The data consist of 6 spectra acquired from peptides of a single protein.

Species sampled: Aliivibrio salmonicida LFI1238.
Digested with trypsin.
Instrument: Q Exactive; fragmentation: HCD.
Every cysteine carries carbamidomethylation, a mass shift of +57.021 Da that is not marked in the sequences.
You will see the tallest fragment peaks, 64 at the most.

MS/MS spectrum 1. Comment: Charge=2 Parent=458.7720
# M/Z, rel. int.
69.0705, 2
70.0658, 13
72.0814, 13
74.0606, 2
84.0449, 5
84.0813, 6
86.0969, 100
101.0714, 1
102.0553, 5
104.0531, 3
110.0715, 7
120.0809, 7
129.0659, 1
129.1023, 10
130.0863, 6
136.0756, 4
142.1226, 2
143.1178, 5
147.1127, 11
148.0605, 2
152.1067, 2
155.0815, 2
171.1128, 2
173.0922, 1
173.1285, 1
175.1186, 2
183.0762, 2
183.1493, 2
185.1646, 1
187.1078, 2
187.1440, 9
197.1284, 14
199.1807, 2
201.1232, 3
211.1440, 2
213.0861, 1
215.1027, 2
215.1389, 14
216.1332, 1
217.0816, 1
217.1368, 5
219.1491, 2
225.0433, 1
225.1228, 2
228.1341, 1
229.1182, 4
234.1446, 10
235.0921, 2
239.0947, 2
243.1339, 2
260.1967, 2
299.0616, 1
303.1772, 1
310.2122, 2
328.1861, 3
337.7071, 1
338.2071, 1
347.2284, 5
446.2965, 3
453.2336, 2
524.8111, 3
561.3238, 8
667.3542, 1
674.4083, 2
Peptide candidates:
1) ELIDVLSK - 0.99
Peak annotations: 147.1127 -> y1, 234.1446 -> y2, 347.2284 -> y3, 446.2965 -> y4, 561.3238 -> y5, 674.4083 -> y6, 337.7071 -> y6^2, 243.1339 -> b2, 129.1023 -> y1-H2O, 130.0863 -> y1-NH3, 216.1332 -> y2-H2O, 225.1228 -> b2-H2O, 338.2071 -> b3-H2O, 453.2336 -> b4-H2O, 102.0553 -> a1, 215.1389 -> a2, 173.1285 -> internal LS-CO, 187.1078 -> internal DV-CO, 201.1232 -> internal LS, 215.1027 -> internal DV, 229.1182 -> internal ID, 328.1861 -> internal IDV, 72.0814 -> imm. V, 84.0449 -> imm. E-H2O, 84.0813 -> imm. K-NH3, 86.0969 -> imm. L/I

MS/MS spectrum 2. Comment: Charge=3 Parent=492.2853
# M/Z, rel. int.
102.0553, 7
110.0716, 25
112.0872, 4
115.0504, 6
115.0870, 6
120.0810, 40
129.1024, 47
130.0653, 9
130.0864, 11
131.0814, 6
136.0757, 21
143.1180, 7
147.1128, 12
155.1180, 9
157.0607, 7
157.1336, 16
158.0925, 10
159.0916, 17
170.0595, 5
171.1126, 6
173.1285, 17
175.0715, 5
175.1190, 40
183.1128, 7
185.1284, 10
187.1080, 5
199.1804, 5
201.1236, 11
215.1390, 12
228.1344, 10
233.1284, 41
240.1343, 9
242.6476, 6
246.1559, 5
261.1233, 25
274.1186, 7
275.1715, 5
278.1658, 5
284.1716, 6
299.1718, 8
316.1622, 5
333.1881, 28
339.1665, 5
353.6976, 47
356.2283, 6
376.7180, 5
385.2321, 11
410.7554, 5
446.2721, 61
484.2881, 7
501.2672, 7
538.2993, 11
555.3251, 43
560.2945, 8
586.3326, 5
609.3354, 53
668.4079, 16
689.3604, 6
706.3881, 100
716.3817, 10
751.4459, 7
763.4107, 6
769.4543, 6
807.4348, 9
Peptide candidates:
1) KQVQALTPYLSAR - 0.99
Peak annotations: 175.1190 -> y1, 246.1559 -> y2, 333.1881 -> y3, 446.2721 -> y4, 609.3354 -> y5, 706.3881 -> y6, 353.6976 -> y6^2, 807.4348 -> y7, 356.2283 -> b3, 484.2881 -> b4, 242.6476 -> b4^2, 555.3251 -> b5, 278.1658 -> b5^2, 668.4079 -> b6, 769.4543 -> b7, 385.2321 -> b7^2, 158.0925 -> y1-NH3, 316.1622 -> y3-NH3, 689.3604 -> y6-NH3, 240.1343 -> b2-NH3, 120.0810 -> b2-H2O^2, 538.2993 -> b5-NH3, 751.4459 -> b7-H2O, 376.7180 -> b7-NH3^2, 157.1336 -> internal AL-CO, 173.1285 -> internal LS-CO, 183.1128 -> internal LS-H2O, 185.1284 -> internal AL, 201.1236 -> internal LS, 215.1390 -> internal LT, 228.1344 -> internal QV, 233.1284 -> internal PY-CO, 261.1233 -> internal PY, 299.1718 -> internal VQA, 112.0872 -> imm. R-NH3, 136.0757 -> imm. Y

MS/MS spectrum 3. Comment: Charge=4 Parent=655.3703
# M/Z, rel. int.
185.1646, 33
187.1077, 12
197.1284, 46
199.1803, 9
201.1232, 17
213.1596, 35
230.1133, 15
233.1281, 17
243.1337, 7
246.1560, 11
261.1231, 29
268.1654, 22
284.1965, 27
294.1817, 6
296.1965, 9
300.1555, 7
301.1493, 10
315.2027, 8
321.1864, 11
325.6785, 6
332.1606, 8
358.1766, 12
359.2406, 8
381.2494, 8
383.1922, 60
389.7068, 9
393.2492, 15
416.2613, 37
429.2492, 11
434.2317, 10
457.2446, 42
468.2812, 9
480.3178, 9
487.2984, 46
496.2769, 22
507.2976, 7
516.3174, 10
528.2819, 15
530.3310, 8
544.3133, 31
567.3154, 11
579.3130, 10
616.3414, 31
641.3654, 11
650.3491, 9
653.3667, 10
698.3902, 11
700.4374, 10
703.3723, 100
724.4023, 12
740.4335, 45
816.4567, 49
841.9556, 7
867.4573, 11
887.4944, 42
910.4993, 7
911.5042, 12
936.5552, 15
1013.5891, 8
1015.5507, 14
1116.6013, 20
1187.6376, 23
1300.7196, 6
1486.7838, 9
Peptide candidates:
1) VIAPYPVPVPVADIATQALSEAGLAR - 0.99
Peak annotations: 246.1560 -> y2, 359.2406 -> y3, 416.2613 -> y4, 487.2984 -> y5, 616.3414 -> y6, 703.3723 -> y7, 816.4567 -> y8, 887.4944 -> y9, 1015.5507 -> y10, 1116.6013 -> y11, 1187.6376 -> y12, 1300.7196 -> y13, 1486.7838 -> y15, 841.9556 -> y17^2, 213.1596 -> b2, 284.1965 -> b3, 381.2494 -> b4, 544.3133 -> b5, 641.3654 -> b6, 740.4335 -> b7, 936.5552 -> b9, 185.1646 -> a2, 516.3174 -> a5, 197.1284 -> internal PV, 201.1232 -> internal LS, 230.1133 -> internal TQ, 233.1281 -> internal PY-CO, 261.1231 -> internal PY, 268.1654 -> internal PVA, 294.1817 -> internal PVP, 296.1965 -> internal VPV, 300.1555 -> internal ADI, 301.1493 -> internal ATQ, 332.1606 -> internal APY, 358.1766 -> internal PYP, 383.1922 -> internal PVAD, 393.2492 -> internal PVPV, 457.2446 -> internal PYPV, 496.2769 -> internal PVADI, 567.3154 -> internal PVADIA, 579.3130 -> internal PVPVAD, 653.3667 -> internal PYPVPV

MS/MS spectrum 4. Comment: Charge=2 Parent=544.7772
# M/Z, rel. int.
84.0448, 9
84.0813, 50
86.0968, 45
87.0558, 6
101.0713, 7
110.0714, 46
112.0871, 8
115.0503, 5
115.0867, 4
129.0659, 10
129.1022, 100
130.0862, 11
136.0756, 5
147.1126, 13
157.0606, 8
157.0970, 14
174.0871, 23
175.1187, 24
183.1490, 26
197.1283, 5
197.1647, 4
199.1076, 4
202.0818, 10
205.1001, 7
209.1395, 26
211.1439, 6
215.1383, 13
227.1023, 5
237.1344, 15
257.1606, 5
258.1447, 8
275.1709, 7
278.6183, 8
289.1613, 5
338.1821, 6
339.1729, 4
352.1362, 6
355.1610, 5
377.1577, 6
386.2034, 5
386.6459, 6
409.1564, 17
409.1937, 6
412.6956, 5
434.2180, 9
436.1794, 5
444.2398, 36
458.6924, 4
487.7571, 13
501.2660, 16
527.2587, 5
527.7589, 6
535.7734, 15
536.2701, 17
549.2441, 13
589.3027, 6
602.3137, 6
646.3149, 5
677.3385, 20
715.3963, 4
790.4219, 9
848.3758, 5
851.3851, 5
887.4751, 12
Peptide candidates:
1) NSPIKDCVR - 0.99
Peak annotations: 175.1187 -> y1, 434.2180 -> y3, 549.2441 -> y4, 677.3385 -> y5, 339.1729 -> y5^2, 790.4219 -> y6, 887.4751 -> y7, 444.2398 -> y7^2, 487.7571 -> y8^2, 202.0818 -> b2, 257.1606 -> y2-NH3, 87.0558 -> a1, 174.0871 -> a2, 535.7734 -> parent-H2O^2, 536.2701 -> parent-NH3^2, 84.0813 -> imm. K-NH3, 86.0968 -> imm. L/I, 112.0871 -> imm. R-NH3

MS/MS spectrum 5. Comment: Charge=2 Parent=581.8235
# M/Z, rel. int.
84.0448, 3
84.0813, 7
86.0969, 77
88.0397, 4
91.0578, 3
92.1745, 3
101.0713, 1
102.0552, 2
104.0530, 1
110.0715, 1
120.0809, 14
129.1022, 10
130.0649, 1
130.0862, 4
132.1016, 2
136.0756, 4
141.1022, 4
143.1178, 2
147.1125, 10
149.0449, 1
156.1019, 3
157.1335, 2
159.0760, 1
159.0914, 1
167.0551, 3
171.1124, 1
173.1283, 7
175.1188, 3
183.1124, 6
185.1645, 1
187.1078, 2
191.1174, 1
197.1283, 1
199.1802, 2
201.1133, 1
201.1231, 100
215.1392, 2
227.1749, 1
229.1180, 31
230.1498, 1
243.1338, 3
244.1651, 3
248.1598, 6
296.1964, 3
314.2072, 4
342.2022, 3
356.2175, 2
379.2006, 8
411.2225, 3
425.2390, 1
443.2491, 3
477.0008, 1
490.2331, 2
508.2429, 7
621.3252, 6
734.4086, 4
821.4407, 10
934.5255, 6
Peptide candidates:
1) DILSLLEMTK - 0.99
Peak annotations: 147.1125 -> y1, 248.1598 -> y2, 379.2006 -> y3, 508.2429 -> y4, 621.3252 -> y5, 734.4086 -> y6, 821.4407 -> y7, 411.2225 -> y7^2, 934.5255 -> y8, 229.1180 -> b2, 342.2022 -> b3, 129.1022 -> y1-H2O, 130.0862 -> y1-NH3, 230.1498 -> y2-H2O, 490.2331 -> y4-H2O, 88.0397 -> a1, 201.1231 -> a2, 314.2072 -> a3, 199.1802 -> internal IL-CO, 215.1392 -> internal LE-CO, 227.1749 -> internal IL, 243.1338 -> internal LE, 356.2175 -> internal LLE, 443.2491 -> internal SLLE, 84.0448 -> imm. E-H2O, 84.0813 -> imm. K-NH3, 86.0969 -> imm. L/I, 102.0552 -> imm. E, 104.0530 -> imm. M

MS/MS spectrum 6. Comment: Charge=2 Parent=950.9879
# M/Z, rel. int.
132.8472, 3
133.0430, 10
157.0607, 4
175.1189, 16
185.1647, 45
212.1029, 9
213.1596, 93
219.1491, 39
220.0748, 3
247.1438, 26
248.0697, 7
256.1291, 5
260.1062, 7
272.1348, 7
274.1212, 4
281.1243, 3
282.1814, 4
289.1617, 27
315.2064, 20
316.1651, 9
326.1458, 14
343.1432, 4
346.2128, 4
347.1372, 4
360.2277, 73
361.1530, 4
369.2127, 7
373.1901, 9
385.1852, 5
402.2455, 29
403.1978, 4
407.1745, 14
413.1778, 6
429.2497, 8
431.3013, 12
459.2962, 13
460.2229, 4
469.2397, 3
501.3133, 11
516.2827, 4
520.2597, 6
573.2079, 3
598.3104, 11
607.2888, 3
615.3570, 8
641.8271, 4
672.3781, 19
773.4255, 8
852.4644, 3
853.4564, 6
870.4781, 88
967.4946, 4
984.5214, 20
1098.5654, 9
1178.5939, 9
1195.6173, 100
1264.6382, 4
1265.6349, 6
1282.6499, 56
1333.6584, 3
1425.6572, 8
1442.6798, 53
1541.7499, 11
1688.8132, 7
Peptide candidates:
1) LVFVCSPNNPTGNVINR - 0.99
Peak annotations: 175.1189 -> y1, 289.1617 -> y2, 402.2455 -> y3, 501.3133 -> y4, 615.3570 -> y5, 672.3781 -> y6, 773.4255 -> y7, 870.4781 -> y8, 984.5214 -> y9, 1098.5654 -> y10, 1195.6173 -> y11, 598.3104 -> y11^2, 1282.6499 -> y12, 641.8271 -> y12^2, 1442.6798 -> y13, 1541.7499 -> y14, 1688.8132 -> y15, 213.1596 -> b2, 360.2277 -> b3, 459.2962 -> b4, 272.1348 -> y2-NH3, 852.4644 -> y8-H2O, 853.4564 -> y8-NH3, 967.4946 -> y9-NH3, 1178.5939 -> y11-NH3, 1264.6382 -> y12-H2O, 1425.6572 -> y13-NH3, 185.1647 -> a2, 431.3013 -> a4, 212.1029 -> internal PN, 219.1491 -> internal VF-CO, 220.0748 -> internal CS-CO, 247.1438 -> internal VF, 248.0697 -> internal CS, 256.1291 -> internal PTG, 260.1062 -> internal VC, 326.1458 -> internal PNN, 346.2128 -> internal VFV, 347.1372 -> internal VCS, 407.1745 -> internal FVC, 413.1778 -> internal SPNN, 469.2397 -> internal PTGNV, 133.0430 -> imm. C(cam), 1265.6349 -> y12-H2O 13C

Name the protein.
Histidinol-phosphate aminotransferase (hisC, B6EJ89).

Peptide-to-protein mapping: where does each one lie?
KQVQALTPYLSAR (7-19), LVFVCSPNNPTGNVINR (144-160), DILSLLEMTK (162-171), ELIDVLSK (226-233), VIAPYPVPVPVADIATQALSEAGLAR (234-259), NSPIKDCVR (317-325).

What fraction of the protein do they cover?
Sequence coverage is 24% (83 of 346 residues).